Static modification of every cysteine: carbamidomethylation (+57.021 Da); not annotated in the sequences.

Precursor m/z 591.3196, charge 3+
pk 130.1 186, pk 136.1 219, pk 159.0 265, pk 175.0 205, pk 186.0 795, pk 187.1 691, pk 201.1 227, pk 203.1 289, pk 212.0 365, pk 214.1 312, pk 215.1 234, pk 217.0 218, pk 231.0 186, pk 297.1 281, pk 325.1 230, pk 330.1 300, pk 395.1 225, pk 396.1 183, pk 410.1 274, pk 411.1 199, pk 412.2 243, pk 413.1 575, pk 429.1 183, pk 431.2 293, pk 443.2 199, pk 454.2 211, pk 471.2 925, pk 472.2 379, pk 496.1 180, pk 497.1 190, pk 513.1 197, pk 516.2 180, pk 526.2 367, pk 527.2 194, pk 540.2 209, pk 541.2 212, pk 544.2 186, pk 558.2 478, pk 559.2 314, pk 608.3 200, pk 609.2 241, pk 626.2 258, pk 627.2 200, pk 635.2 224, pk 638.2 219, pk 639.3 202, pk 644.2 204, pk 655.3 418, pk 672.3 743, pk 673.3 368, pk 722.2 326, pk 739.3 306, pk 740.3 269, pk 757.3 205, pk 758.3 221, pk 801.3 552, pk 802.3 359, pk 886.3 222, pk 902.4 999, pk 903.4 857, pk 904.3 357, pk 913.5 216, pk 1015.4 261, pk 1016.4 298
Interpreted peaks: [(471.2, "y4+"), (558.2, "y5+ +S"), (672.3, "y6+ +N"), (801.3, "y7+ +E"), (902.4, "y8+ +T"), (1015.4, "y9+ +I"), (214.1, "b2+ +NV"), (644.2, "b6+"), (757.3, "b7+ +L"), (608.3, "b11++"), (454.2, "y4-NH3+"), (541.2, "y5-NH3+"), (655.3, "y6-NH3+"), (297.1, "b3-H2O+"), (497.1, "b5-H2O+"), (626.2, "b6-H2O+"), (186.0, "a2+"), (472.2, "y4+ iso1"), (673.3, "y6+ iso1"), (802.3, "y7+ iso1")]
ID: NVTLSELITENSPNIK 99%
Modifications: none
Formula: C76H130N20O28
Error: +0.4 ppm
Intensity explained: 41%
Protein match: Uncharacterized protein (Tery_1090, Q116W8)
Residues: 133-148
Residues whose order the peaks leave open: N1-V2, T3-E6, P13-K16

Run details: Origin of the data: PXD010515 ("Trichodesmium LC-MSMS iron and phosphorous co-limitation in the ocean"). Organism of origin: Trichodesmium erythraeum IMS101. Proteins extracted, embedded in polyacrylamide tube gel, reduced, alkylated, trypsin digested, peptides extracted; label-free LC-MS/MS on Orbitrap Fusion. Sample details: strain: IMS101. Protein cleavage by trypsin. MS instrument: Orbitrap Fusion. The fragment scans are low resolution (about ±0.5 m/z).